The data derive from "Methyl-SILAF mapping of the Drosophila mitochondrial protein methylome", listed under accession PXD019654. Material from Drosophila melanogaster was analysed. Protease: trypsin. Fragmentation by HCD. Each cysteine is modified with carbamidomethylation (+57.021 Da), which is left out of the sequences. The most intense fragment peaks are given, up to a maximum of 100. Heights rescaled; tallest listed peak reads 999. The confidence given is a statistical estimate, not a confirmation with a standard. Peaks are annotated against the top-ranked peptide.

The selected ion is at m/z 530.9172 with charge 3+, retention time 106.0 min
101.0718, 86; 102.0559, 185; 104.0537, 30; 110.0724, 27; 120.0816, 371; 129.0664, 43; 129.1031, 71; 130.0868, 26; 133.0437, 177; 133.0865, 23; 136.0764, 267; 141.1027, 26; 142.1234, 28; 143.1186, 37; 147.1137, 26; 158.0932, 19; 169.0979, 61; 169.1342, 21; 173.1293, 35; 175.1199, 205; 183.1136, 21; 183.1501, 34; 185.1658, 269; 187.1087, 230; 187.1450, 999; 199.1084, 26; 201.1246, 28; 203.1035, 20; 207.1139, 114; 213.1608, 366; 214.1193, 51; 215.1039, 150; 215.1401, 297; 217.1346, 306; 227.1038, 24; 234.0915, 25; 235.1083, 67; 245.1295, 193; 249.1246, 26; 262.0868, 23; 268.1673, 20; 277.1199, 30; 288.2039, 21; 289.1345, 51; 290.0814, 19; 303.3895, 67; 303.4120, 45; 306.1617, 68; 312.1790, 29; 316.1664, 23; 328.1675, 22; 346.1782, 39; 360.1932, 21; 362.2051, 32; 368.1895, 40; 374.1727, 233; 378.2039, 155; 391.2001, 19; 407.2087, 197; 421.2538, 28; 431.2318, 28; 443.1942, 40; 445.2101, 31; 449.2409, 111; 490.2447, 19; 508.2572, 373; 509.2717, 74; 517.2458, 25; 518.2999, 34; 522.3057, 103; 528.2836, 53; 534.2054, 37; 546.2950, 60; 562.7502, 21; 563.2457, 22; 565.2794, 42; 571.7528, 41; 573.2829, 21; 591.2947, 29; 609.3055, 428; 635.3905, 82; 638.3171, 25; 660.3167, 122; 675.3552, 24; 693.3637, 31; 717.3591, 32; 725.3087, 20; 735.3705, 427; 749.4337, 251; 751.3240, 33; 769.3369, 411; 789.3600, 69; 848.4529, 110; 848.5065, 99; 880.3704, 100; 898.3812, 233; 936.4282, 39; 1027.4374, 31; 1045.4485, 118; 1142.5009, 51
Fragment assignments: 102.0559: immonium E, 104.0537: immonium M, 120.0816: immonium F, 133.0437: immonium C(cam), 136.0764: immonium Y, 141.1027: int. AP-28, 158.0932: y1-17, 169.0979: int. AP, 175.1199: y1, 187.1450: a2, 203.1035: int. TT, 207.1139: int. YA-28, 215.1401: b2, 217.1346: int. PF-28, 234.0915: int. CT-28, 235.1083: int. YA, 245.1295: int. PF, 249.1246: int. FE-28, 262.0868: int. CT, 277.1199: int. FE, 289.1345: y2-17, 290.0814: int. EC, 306.1617: y2, 316.1664: int. APF, 360.1932: b3-18, 374.1727: int. PFE, 378.2039: b3, 407.2087: y3, 431.2318: b4-18, 445.2101: int. APFE, 449.2409: b4, 490.2447: y4-18, 508.2572: y4, 518.2999: a5, 528.2836: b5-18, 534.2054: int. PFEC, 546.2950: b5, 562.7502: y9-18^2+, 563.2457: y9-17^2+, 571.7528: y9^2+, 591.2947: y5-18, 609.3055: y5, 675.3552: b6-18, 693.3637: b6, 751.3240: y6-18, 769.3369: y6, 880.3704: y7-18, 898.3812: y7, 1027.4374: y8-18, 1045.4485: y8, 1142.5009: y9
Proposed sequence: TLYAPFECTTTMR - 99%
Modified residues: only the fixed ones | Chemical formula: C69H107N17O22S2 | Calculated mass: 1589.7218 Da | Backbone bonds with an ion: 11 of 12 | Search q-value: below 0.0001 | Measured neutral mass: 1589.730 Da | Order not fixed by the main ion series: T1-L2
Likely also present: VLLPEFGGTK, 2+, precursor 530.81. Ions: 147.1137: y1, 213.1608: b2, 362.2051: y4, 509.2717: y5, 638.3171: y6, 735.3705: y7, 848.4529: y8